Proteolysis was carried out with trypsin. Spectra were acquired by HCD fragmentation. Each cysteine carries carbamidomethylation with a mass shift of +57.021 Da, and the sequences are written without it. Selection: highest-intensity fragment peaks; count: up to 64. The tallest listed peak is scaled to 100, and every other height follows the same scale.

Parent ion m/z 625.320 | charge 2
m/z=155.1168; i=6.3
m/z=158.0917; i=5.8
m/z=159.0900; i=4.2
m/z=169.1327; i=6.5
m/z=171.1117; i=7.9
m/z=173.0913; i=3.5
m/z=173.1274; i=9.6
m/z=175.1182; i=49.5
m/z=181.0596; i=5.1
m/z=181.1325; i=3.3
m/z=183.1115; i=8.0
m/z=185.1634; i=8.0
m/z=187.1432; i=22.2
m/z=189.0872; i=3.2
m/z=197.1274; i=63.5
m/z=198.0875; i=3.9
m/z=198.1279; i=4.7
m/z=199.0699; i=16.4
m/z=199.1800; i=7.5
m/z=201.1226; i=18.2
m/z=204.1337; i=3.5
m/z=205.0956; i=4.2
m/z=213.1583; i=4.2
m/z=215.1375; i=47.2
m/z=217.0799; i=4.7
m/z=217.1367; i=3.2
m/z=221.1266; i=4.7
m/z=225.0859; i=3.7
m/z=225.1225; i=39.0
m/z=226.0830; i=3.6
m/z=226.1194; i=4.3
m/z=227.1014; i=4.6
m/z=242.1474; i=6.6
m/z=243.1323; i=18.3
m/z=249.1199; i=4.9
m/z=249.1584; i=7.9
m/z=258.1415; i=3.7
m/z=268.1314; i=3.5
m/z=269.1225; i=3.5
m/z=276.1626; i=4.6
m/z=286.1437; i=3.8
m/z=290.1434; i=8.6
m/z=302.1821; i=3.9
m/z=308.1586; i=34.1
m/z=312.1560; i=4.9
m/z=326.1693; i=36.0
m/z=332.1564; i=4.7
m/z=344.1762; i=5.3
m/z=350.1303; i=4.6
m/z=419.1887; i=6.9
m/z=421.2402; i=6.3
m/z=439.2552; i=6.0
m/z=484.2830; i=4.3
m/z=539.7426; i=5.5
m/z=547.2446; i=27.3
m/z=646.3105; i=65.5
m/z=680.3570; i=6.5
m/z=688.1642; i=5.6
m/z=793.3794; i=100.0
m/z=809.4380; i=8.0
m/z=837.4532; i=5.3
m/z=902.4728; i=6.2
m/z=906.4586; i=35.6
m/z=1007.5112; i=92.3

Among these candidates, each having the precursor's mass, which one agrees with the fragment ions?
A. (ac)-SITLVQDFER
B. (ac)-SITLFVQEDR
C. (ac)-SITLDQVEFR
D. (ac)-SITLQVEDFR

Best fit: B

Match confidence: 0.90
Fragment annotation: 175.1182 y1+, 290.1434 y2+, 419.1887 y3+, 547.2446 y4+, 646.3105 y5+, 793.3794 y6+, 906.4586 y7+, 1007.5112 y8+, 243.1323 b2+, 344.1762 b3+, 158.0917 y1-NH3+, 225.1225 b2-H2O+, 326.1693 b3-H2O+, 439.2552 b4-H2O+, 215.1375 a2+